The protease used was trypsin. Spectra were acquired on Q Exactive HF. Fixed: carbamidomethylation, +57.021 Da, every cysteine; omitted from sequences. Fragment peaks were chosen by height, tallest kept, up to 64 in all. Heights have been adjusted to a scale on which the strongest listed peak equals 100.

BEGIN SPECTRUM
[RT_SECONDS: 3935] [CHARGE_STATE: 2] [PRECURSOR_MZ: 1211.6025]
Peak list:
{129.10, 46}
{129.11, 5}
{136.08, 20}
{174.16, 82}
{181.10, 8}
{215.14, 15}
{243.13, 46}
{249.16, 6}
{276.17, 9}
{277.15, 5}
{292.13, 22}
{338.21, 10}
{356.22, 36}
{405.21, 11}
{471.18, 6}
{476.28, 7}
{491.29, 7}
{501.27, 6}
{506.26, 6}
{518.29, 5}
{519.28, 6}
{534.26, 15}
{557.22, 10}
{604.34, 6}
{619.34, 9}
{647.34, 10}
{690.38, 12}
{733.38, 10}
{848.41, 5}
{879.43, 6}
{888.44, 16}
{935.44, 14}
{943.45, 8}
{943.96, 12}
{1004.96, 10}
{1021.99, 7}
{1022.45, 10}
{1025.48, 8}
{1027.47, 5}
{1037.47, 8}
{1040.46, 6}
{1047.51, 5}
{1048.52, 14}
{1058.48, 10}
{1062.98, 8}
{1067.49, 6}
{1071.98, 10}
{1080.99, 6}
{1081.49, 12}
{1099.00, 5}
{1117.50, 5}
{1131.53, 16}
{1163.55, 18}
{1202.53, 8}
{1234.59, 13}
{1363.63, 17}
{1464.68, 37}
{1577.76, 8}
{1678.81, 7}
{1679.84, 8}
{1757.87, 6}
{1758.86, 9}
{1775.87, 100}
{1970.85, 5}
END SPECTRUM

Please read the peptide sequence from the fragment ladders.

The 2+ precursor at m/z 1211.6025 corresponds to a neutral mass of 2421.190 Da.

Reading from the C-terminal end, the y series starts at water plus a proton (19.018):
y2 276.17: +257.15 = tentatively E + K, or R + T, order unknown
y4 476.28: +200.11 = tentatively L/I + S, or T + V, order unknown
y5 604.34: +128.06 = Q
y6 733.38: +129.04 = E
y7 848.41: +115.03 = D
y8 935.44: +87.03 = S
y9 1048.52: +113.08 = L/I
y10 1163.55: +115.03 = D
y11 1234.59: +71.04 = A
y12 1363.63: +129.04 = E
y13 1464.68: +101.05 = T
y14 1577.76: +113.08 = L/I
y15 1678.81: +101.05 = T
y16 1775.87: +97.06 = P
Mass difference, last y ion to MH+: 646.33 = a gap (residues unknown)

b-ion series, N-terminus onward, starting at 1.007 (a proton):
b2 243.13: +242.12 = tentatively E + L/I, or K + N, order unknown
b3 356.22: +113.09 = L/I
b4 519.28: +163.06 = Y
b5 647.34: +128.06 = Q

Putting the steps together: (242.12 Da)LYQPTLTEADLSDEQ(200.11 Da)(257.15 Da). This is not a full sequence. Any L could be I.

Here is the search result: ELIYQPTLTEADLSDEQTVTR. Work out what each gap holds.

242.12: EL, 242.127 by calculation
200.11: TV, 200.116 by calculation
257.15: TR, 257.149 by calculation
Whole peptide: calculated 2421.191 Da, measured 2421.190.

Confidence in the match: 99%
Ions assigned: imm Y at 136.08; a2 at 215.14; b2 at 243.13; internal IY-CO at 249.16; y2 at 276.17; internal IY at 277.15; internal YQ at 292.13; b3-H2O at 338.21; b3 at 356.22; internal IYQ at 405.21; y4 at 476.28; a4 at 491.29; b4-H2O at 501.27; internal LIYQ at 518.29; b4 at 519.28; y5 at 604.34; a5 at 619.34; b5 at 647.34; y6 at 733.38; y7 at 848.41; y16-H2O++ at 879.43; y16++ at 888.44; y8 at 935.44; y17-H2O++ at 943.45; y17-NH3++ at 943.96; y18-NH3++ at 1025.48; y9 at 1048.52; y10 at 1163.55; y11 at 1234.59; y12 at 1363.63; y13 at 1464.68; y14 at 1577.76; y15 at 1678.81; y16-H2O at 1757.87; y16-H2O isotope at 1758.86; y16 at 1775.87